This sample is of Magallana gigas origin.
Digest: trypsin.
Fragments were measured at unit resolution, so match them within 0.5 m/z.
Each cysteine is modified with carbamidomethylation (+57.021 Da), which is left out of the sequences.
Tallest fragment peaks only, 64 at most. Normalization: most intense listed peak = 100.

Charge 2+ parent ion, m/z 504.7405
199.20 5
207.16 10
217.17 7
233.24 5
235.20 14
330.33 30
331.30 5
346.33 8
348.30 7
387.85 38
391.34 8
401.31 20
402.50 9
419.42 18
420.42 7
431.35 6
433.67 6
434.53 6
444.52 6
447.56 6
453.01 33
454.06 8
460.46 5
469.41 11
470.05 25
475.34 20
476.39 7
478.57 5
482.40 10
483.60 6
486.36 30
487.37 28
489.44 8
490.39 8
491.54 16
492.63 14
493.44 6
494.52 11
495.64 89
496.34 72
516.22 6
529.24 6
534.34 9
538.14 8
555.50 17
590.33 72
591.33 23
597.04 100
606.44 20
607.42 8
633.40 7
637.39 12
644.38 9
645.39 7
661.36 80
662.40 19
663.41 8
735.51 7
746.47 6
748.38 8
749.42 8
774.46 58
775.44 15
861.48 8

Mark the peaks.
* 346.33 = y3 +NGR
* 475.34 = y4 +E
* 590.33 = y5 +D
* 661.36 = y6 +A
* 774.46 = y7 +L
* 387.85 = y7^2
* 861.48 = y8 +S
* 431.35 = y8^2
* 235.20 = b2 +FS
* 348.30 = b3 +L
* 419.42 = b4 +A
* 534.34 = b5 +D
* 663.41 = b6 +E
* 644.38 = y6-NH3
* 217.17 = b2-H2O
* 330.33 = b3-H2O
* 401.31 = b4-H2O
* 207.16 = a2
* 391.34 = a4
* 495.64 = parent-H2O^2
* 420.42 = b4 iso1
* 476.39 = y4 iso1
* 591.33 = y5 iso1
* 662.40 = y6 iso1
* 775.44 = y7 iso1

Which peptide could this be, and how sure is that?
FSLADENGR (99%)

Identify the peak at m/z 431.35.
m/z 431.35, ion y8^2, the last 8 residues (SLADENGR), charge 2+.